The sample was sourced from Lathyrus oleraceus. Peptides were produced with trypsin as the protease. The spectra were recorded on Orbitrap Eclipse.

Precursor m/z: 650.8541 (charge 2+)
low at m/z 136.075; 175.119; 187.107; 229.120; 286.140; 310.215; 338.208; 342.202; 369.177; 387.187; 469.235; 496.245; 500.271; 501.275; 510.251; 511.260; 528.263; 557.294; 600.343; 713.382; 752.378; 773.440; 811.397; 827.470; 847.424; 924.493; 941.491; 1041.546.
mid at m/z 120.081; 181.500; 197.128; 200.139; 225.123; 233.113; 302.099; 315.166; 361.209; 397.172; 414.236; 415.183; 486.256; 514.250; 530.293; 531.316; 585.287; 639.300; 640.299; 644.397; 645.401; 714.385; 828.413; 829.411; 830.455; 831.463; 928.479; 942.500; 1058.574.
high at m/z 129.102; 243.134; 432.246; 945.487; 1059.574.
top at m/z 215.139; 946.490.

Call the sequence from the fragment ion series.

The precursor ion (m/z 650.8541, charge 2+) has a neutral mass of 1299.694 Da.

y series read C-terminus first; origin at water plus a proton (19.018):
y2 233.113: +214.095 = possibly D + V (order not shown)
y3 361.209: +128.096 = K
y4 432.246: +71.037 = A
y5 531.316: +99.070 = V
y6 644.397: +113.081 = L/I
y7 773.440: +129.043 = E
y8 830.455: +57.015 = G
y9 945.487: +115.032 = maybe D
y10 1058.574: +113.087 = L/I
Remaining mass between the last y ion and MH+: 242.13 = possibly E + L/I, or K + N (order not shown)

Stepping through the b ions from the N-terminus, beginning from a proton (1.007):
b2 243.134: +242.127 = possibly E + L/I, or K + N (order not shown)
b 528.263: +285.129 = possibly E + R, or V + W (order not shown)

Combined: <gap 242.127>L<gap 115.032>GELVAK<gap 214.095>. These steps give only the mass of each gap. Any L could be I.

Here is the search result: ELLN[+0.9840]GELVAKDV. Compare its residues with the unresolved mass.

EL weighs 242.127, for the gap of 242.127.
N[+0.9840] weighs 115.027, for the gap of 115.032.
DV weighs 214.095, for the gap of 214.095.
Whole peptide: calculated 1299.692 Da, measured 1299.694.

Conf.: 0.99
Fragment ions: [(200.139, "internal AK"), (215.139, "a2"), (225.123, "b2-18"), (229.120, "internal LN[+0.9840]"), (233.113, "y2"), (243.134, "b2"), (286.140, "internal LN[+0.9840]G"), (302.099, "internal N[+0.9840]GE"), (315.166, "internal AKD"), (338.208, "b3-18"), (342.202, "internal LLN[+0.9840]"), (361.209, "y3"), (414.236, "y4-18"), (415.183, "internal LN[+0.9840]GE"), (432.246, "y4"), (500.271, "a5"), (510.251, "b5-18"), (528.263, "b5"), (531.316, "y5"), (639.300, "b6-18"), (644.397, "y6"), (752.378, "b7-18"), (773.440, "y7"), (830.455, "y8"), (945.487, "y9"), (1041.546, "y10-17"), (1058.574, "y10")]